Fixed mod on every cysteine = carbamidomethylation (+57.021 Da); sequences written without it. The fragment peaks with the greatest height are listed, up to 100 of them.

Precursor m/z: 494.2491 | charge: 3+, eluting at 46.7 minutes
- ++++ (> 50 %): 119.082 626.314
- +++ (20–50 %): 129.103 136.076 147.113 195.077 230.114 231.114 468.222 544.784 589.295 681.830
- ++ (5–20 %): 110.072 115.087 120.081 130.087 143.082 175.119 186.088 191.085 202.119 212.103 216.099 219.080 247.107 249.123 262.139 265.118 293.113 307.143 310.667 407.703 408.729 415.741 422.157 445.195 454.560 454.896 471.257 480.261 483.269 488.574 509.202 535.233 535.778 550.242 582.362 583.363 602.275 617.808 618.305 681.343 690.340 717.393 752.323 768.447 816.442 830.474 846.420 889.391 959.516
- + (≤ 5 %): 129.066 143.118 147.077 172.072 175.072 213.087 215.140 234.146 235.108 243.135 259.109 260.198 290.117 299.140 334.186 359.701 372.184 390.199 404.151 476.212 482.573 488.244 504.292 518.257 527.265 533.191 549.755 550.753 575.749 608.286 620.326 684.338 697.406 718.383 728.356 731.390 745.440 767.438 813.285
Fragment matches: 147.113 -> y1; 262.139 -> y2; 390.199 -> y3; 518.257 -> y4; 589.295 -> y5; 717.393 -> y6; 830.474 -> y7; 415.741 -> y7^2; 959.516 -> y8; 480.261 -> y8^2; 544.784 -> y9^2; 626.314 -> y10^2; 690.340 -> y11^2; 230.114 -> b2; 129.103 -> y1-18; 130.087 -> y1-17; 372.184 -> y3-18; 471.257 -> y8-18^2; 535.778 -> y9-18^2; 617.808 -> y10-17^2; 681.343 -> y11-18^2; 681.830 -> y11-17^2; 212.103 -> b2-18; 213.087 -> b2-17; 202.119 -> a2; 488.244 -> parent-18^3; 488.574 -> parent-17^3; 422.157 -> int(YEE); 136.076 -> immonium Y
Best hit: TQYEELKAQQDK (0.99)
Modified residues: none | Formula: C63H101N17O24 | Monoisotopic mass: 1479.7205 Da | Protein's organism: Homo sapiens | Measured neutral mass: 1479.725 Da | Stretches of unproven order: none

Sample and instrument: In terms of species, the sample is from Homo sapiens. Conditions of this sample: material: glioblastoma cell line cells. Precursor fragmentation: HCD.